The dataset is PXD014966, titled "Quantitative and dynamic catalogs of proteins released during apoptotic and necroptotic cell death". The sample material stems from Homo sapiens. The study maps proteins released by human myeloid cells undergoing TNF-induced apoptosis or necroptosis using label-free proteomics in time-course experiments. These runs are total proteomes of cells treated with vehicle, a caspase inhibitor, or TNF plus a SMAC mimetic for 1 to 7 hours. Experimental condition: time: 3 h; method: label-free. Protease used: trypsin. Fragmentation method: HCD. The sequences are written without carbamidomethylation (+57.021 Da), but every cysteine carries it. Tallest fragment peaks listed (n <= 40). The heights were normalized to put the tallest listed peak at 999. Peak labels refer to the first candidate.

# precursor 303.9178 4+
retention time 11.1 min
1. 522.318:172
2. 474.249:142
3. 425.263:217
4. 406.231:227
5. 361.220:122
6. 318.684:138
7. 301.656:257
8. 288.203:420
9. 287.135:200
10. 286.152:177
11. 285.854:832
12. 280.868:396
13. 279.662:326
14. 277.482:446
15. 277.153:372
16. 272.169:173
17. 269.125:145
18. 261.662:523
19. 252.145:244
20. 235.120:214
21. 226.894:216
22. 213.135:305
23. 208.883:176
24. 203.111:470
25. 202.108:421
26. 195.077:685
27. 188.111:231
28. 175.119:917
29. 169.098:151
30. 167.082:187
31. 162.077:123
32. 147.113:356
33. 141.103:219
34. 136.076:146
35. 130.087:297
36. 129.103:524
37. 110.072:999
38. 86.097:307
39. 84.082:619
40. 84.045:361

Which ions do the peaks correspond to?
y1 +K (147.113) | y4 +TGT (406.231) | y5^2 +P (252.145) | b2 +PA (169.098) | b4^2 +PH (202.108) | b5 +A (474.249) | y1-H2O (129.103) | y1-NH3 (130.087) | a2 (141.103) | Imm-K-NH3 (84.082) | Imm-H (110.072)

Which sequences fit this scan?
PAPHAVHPTGTK
Estimated probability: 0.99